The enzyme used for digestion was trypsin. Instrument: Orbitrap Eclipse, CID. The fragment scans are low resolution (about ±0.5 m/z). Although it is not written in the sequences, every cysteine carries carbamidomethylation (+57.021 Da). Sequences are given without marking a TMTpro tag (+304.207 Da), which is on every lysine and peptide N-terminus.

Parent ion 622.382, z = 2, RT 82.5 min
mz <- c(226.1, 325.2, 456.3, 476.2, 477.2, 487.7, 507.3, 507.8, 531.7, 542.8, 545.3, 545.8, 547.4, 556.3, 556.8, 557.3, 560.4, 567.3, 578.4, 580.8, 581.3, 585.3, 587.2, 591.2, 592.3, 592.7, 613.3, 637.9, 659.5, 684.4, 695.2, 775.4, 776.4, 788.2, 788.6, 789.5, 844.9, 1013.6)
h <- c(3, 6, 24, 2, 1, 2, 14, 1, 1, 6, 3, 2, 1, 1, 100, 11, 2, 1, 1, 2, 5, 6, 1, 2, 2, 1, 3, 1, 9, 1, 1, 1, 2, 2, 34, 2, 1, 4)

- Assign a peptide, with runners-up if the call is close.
  AIAVEPQVL (confidence 99%)

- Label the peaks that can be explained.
  * 788.6 = b5
* 456.3 = y4
* 659.5 = b4
* 585.3 = y5
* 1013.6 = b7
* 613.3 = precursor-18^2
* 789.5 = b5 M+1

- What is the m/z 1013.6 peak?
  The ion b7 accounts for m/z 1013.6: the first 7 residues (AIAVEPQ), charge 1+.